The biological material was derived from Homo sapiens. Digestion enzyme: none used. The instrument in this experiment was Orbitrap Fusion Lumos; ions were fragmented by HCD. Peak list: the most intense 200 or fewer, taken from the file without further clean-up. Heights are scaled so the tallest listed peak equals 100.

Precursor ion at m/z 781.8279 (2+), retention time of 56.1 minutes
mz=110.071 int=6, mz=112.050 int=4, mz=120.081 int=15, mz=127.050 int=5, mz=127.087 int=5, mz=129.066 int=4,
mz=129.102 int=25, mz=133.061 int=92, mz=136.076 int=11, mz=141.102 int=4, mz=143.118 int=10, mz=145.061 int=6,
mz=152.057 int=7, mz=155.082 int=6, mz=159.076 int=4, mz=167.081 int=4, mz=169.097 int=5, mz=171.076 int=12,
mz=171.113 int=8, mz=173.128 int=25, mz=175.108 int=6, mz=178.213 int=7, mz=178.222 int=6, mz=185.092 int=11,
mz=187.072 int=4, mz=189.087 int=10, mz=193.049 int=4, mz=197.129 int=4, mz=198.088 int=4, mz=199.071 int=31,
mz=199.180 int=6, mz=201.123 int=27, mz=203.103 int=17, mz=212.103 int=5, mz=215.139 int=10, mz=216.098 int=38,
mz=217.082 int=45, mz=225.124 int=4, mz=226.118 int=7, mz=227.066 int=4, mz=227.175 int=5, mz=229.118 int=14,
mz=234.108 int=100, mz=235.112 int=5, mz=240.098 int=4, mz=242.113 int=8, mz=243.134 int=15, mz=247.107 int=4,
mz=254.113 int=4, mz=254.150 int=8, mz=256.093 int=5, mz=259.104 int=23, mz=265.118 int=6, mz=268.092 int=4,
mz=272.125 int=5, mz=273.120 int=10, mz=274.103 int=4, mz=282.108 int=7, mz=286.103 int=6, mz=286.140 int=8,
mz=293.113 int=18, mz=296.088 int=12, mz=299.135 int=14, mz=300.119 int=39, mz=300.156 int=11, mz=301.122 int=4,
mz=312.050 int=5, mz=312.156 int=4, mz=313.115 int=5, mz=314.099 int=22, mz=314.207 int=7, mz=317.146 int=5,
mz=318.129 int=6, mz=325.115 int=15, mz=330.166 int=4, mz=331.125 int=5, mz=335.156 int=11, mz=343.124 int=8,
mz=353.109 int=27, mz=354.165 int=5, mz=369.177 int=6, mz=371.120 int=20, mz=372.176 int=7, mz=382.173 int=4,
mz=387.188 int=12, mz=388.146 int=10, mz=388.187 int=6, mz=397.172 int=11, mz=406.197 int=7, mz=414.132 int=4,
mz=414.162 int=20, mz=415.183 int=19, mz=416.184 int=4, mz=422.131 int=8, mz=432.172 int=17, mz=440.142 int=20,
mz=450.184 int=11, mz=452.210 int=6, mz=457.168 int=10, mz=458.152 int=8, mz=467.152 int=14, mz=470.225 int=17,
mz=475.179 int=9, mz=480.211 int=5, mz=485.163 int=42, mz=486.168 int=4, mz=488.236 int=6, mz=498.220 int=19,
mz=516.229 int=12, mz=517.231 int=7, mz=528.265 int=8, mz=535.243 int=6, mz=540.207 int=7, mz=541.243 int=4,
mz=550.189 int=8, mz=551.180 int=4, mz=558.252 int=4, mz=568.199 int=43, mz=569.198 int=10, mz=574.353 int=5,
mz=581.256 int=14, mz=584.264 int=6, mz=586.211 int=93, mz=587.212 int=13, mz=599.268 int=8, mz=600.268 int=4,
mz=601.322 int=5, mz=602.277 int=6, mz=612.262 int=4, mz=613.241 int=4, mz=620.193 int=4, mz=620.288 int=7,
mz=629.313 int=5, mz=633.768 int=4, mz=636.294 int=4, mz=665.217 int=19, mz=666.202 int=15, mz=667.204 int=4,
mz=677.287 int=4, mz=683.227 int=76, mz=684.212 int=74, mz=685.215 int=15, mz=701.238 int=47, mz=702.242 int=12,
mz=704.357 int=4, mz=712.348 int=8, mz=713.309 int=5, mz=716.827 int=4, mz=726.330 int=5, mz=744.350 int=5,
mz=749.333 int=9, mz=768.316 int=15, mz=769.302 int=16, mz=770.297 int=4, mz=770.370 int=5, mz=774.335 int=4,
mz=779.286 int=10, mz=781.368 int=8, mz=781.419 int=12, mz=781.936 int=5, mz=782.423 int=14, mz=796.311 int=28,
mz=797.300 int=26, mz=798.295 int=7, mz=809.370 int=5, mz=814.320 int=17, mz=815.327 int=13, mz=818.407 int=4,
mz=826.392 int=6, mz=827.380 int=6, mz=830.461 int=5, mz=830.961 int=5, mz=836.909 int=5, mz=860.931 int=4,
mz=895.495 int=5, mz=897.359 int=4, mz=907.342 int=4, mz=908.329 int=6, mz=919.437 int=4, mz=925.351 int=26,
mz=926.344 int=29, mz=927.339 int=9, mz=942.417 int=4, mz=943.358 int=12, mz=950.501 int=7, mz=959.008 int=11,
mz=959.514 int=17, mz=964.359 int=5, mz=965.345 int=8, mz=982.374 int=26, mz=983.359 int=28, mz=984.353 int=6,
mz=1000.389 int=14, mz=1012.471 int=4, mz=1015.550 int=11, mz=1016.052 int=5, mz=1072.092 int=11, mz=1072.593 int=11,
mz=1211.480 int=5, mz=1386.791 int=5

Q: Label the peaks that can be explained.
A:
133.06 y(1)
234.11 y(2)
335.16 y(3)
450.18 y(4)
620.29 y(6)
749.33 y(7)
227.07 b(2)
314.10 b(3)
371.12 b(4)
485.16 b(5)
586.21 b(6)
701.24 b(7)
814.32 b(8)
943.36 b(9)
1000.39 b(10)
216.10 y(2)-H2O
217.08 y(2)-NH3
317.15 y(3)-H2O
318.13 y(3)-NH3
432.17 y(4)-H2O
602.28 y(6)-H2O
296.09 b(3)-H2O
353.11 b(4)-H2O
467.15 b(5)-H2O
568.20 b(6)-H2O
683.23 b(7)-H2O
684.21 b(7)-NH3
796.31 b(8)-H2O
797.30 b(8)-NH3
925.35 b(9)-H2O
926.34 b(9)-NH3
982.37 b(10)-H2O
983.36 b(10)-NH3
1211.48 b(12)-NH3
199.07 a(2)
286.10 a(3)
343.12 a(4)
457.17 a(5)
127.05 int(SG-H2O)
143.12 int(GI-CO)
145.06 int(SG)
159.08 int(EG-CO)
171.11 int(GI)
175.11 int(TT-CO)
185.09 int(TT-H2O)
187.07 int(EG)
201.12 int(DI-CO)
203.10 int(TT)
215.14 int(IE-CO)
225.12 int(IE-H2O)
229.12 int(DI)
243.13 int(IE)
259.10 int(SGN)
273.12 int(GNT)
286.14 int(GID)
300.16 int(IEG)
312.16 int(TDI-H2O)
313.12 int(NTD-H2O)
330.17 int(TDI)
331.13 int(NTD)
387.19 int(GIDT)
388.15 int(GNTD)
415.18 int(DIEG)
235.11 y(2) M+1
388.19 int(GIDT) M+1
416.18 int(DIEG) M+1
486.17 b(5) M+1
569.20 b(6)-H2O M+1
587.21 b(6) M+1
685.22 b(7)-NH3 M+1
702.24 b(7) M+1
815.33 b(8) M+1
984.35 b(10)-NH3 M+1

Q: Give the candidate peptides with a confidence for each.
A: [Gln->pyro-Glu]-QDSGNTDIEGIDTTN
Confidence: 0.99

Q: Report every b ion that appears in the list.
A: b2, b3, b4, b5, b6, b7, b8, b9 and b10.

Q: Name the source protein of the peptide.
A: Hydroxymethylglutaryl-CoA synthase, mitochondrial (HMGCS2, P54868), residues 150 to 164.

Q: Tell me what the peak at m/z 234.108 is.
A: Assignment for m/z 234.108: y(2), i.e. the last 2 residues (TN), charge 1+.